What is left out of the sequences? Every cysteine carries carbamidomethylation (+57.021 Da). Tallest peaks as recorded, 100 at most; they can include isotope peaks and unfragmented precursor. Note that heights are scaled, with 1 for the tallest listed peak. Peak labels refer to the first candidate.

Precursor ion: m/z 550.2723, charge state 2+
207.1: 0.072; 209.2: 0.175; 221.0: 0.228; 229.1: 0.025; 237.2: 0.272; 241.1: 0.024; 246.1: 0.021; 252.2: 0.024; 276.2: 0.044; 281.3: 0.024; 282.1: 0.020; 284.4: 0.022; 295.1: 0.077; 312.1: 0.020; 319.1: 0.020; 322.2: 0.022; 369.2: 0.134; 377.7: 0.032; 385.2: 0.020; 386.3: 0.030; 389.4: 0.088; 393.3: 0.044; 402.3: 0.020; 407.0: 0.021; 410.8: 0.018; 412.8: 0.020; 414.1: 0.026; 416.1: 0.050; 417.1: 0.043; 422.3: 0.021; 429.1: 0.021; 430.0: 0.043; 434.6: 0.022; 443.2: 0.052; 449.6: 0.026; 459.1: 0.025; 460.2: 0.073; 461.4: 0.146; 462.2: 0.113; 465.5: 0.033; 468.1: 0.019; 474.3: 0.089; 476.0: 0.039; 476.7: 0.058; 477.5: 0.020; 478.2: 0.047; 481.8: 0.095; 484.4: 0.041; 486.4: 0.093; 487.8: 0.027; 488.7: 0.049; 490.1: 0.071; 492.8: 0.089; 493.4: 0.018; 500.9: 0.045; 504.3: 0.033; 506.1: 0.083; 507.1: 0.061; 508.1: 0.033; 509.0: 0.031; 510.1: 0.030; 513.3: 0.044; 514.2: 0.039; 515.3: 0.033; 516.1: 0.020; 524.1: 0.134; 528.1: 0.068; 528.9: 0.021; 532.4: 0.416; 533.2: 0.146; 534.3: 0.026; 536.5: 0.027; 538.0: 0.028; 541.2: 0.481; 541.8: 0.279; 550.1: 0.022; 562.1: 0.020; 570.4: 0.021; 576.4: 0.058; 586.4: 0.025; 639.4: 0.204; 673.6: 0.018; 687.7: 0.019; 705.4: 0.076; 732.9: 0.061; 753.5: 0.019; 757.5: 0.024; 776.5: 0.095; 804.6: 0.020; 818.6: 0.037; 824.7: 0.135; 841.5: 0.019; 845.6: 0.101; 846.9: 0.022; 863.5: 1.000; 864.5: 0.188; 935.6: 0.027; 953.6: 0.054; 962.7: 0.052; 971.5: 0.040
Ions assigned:
* 209.2 = a2
* 237.2 = b2
* 276.2 = y2
* 386.3 = y3-H2O
* 461.4 = y4
* 481.8 = y9^2+
* 541.2 = prec-H2O^2+
* 576.4 = y5
* 639.4 = b6
* 705.4 = y6
* 776.5 = y7
* 863.5 = y8
* 864.5 = y8 M+1
* 953.6 = b9
Leading candidate: HVSAEDGKEK (prob. 99%)
Theoretical neutral mass: 1098.5306 Da; Bond coverage: 8 of 9; Residues the ladder does not order: G7-K8

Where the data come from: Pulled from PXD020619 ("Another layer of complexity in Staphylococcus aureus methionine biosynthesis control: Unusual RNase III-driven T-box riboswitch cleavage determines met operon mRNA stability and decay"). The sample was prepared from Staphylococcus aureus subsp. aureus str. Newman. Protease for the digest: trypsin. Fragmented by CID. The fragment scans are low resolution (about ±0.5 m/z).